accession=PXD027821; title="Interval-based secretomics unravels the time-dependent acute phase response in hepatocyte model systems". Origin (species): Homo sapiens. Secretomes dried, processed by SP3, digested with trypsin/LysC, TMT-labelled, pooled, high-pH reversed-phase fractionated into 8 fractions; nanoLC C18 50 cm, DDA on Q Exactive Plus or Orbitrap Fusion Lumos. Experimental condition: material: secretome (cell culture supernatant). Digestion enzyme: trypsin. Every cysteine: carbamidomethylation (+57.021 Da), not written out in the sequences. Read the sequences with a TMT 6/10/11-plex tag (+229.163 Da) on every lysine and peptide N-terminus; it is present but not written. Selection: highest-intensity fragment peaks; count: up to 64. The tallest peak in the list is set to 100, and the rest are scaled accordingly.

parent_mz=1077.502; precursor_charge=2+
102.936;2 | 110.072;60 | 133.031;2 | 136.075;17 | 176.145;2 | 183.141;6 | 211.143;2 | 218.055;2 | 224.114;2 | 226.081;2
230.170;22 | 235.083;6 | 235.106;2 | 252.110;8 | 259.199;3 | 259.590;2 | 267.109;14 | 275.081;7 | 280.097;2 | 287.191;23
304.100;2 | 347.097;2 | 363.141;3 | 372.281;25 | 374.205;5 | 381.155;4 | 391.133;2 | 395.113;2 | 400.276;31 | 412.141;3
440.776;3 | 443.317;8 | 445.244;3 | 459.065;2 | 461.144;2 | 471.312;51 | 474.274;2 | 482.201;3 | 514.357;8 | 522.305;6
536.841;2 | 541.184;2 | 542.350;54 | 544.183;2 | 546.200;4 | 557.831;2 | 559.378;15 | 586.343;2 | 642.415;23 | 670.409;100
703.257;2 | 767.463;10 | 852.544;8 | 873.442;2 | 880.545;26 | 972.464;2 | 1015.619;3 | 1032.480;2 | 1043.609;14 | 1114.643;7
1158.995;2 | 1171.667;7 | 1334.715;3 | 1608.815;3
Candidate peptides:
* GIAAQPLYAGYCNHENM[Oxidation] [99%]
Mods: oxidation on M17
Molecular formula: C90[13C]4H141N24[15N]O29S2
Calculated monoisotopic mass: 2152.9873 Da
Bonds covered: 13 of 16
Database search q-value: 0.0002
Protein: Beta-hexosaminidase subunit beta (HEXB, P07686)
Observed mass: 2152.989 Da
Residues whose order the peaks leave open: Y11-N13, N16-M17
Labelled peaks: 110.072 immonium H; 136.075 immonium Y; 211.143 PL internal; 224.114 NH-CO internal; 230.170 cleaved tag; 235.106 YA internal; 252.110 NH internal; 259.199 a1; 267.109 HE internal; 275.081 CN internal; 280.097 y2; 287.191 b1; 363.141 NHE-H2O internal; 372.281 a2; 374.205 PLY internal; 381.155 NHE internal; 391.133 y3-H2O; 400.276 b2; 412.141 CNH internal; 443.317 a3; 445.244 PLYA internal; 471.312 b3; 482.201 y4-CH4SO; 514.357 a4; 541.184 CNHE internal; 542.350 b4; 546.200 y4; 642.415 a5; 670.409 b5; 767.463 b6; 852.544 a7; 873.442 b14++; 880.545 b7; 1015.619 a8; 1043.609 b8; 1114.643 b9; 1171.667 b10; 1608.815 b13